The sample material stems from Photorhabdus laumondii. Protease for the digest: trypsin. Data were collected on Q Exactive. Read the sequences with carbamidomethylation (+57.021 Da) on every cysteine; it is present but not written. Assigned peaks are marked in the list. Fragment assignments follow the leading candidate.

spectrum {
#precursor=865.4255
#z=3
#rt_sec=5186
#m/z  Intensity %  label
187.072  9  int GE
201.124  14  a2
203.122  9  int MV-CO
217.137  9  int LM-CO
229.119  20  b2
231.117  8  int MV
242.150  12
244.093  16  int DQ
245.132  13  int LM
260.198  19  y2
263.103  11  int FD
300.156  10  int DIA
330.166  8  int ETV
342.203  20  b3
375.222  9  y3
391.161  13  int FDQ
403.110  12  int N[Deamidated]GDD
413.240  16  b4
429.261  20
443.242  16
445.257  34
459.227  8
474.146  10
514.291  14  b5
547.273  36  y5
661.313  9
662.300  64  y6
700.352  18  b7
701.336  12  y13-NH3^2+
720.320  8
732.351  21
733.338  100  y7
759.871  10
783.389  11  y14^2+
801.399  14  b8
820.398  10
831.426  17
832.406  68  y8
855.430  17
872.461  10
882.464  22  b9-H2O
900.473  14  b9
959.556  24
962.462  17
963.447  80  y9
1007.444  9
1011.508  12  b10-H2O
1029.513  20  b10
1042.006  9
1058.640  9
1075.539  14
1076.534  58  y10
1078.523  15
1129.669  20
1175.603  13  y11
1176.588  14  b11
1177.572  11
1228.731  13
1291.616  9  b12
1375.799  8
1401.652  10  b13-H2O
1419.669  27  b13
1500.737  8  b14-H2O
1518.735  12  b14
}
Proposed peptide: LDIATGETVEFDQVLMVAN[Deamidated]GDDIK [0.98]
Chemical formula: C112H180N26O42S
Monoisotopic mass: 2593.2469 Da
Mass error: +3.0 ppm
Share of listed intensity explained: 71%
Species: Photorhabdus laumondii
Measured neutral mass: 2593.255 Da